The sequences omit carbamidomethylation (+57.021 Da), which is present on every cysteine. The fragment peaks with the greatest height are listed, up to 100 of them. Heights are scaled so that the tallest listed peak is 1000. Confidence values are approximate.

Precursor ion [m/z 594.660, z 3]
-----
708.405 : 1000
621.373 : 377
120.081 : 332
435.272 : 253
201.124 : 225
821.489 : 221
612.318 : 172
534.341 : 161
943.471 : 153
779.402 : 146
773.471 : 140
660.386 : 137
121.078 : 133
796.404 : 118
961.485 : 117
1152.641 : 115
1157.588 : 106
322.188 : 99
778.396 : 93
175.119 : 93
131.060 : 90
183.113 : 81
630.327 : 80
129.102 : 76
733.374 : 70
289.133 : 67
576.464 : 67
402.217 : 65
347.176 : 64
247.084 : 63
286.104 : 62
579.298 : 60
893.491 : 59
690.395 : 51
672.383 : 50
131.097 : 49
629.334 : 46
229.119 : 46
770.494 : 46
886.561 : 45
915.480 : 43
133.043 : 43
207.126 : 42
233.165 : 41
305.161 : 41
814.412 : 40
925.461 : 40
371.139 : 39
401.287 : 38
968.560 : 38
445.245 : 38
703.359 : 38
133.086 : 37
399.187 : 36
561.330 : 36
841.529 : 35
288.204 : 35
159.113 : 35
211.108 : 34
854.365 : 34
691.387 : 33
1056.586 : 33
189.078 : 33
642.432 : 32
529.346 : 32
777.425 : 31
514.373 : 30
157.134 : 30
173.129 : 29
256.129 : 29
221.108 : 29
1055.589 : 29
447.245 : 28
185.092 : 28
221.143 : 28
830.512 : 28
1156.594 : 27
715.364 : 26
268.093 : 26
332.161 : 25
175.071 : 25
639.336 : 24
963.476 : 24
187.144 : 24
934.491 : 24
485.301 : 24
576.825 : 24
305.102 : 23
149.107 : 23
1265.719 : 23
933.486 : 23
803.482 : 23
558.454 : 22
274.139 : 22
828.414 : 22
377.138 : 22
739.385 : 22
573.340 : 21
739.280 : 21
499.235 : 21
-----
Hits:
#1 EVCKLPSFLSSVLFR (confidence 0.99)
Elemental formula: C82H132N20O22S; Share of listed intensity explained: 61%; Order not shown by the fragments: E1-V2, C3-K4
Marked peaks: 175.12 (y1) | 322.19 (y2) | 435.27 (y3) | 534.34 (y4) | 621.37 (y5) | 708.41 (y6) | 821.49 (y7) | 968.56 (y8) | 1055.59 (y9) | 1152.64 (y10) | 576.83 (y10++) | 1265.72 (y11) | 777.43 (y13++) | 229.12 (b2) | 630.33 (b5) | 814.41 (b7) | 961.49 (b8) | 305.16 (y2-NH3) | 690.40 (y6-H2O) | 803.48 (y7-H2O) | 211.11 (b2-H2O) | 371.14 (b3-H2O) | 499.24 (b4-H2O) | 612.32 (b5-H2O) | 796.40 (b7-H2O) | 943.47 (b8-H2O) | 201.12 (a2) | 933.49 (a8) | 175.07 (internal-SS) | 185.09 (internal-PS) | 256.13 (internal-SSV-H2O) | 274.14 (internal-SSV) | 289.13 (internal-CK) | 332.16 (internal-PSF) | 402.22 (internal-CKL) | 445.25 (internal-LPSF) | 120.08 (imm(F)) | 133.04 (imm(C(cam))) | 691.39 (y6-H2O iso1) | 934.49 (a8 iso1) | 1056.59 (y9 iso1)

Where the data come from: The sample material stems from Arabidopsis thaliana. Experimental condition: material: aerial parts; treatment: wind 4 m/s for 5 min; genotype: MKK1-TurboID transgenic. The peptides were measured on Orbitrap Fusion Lumos.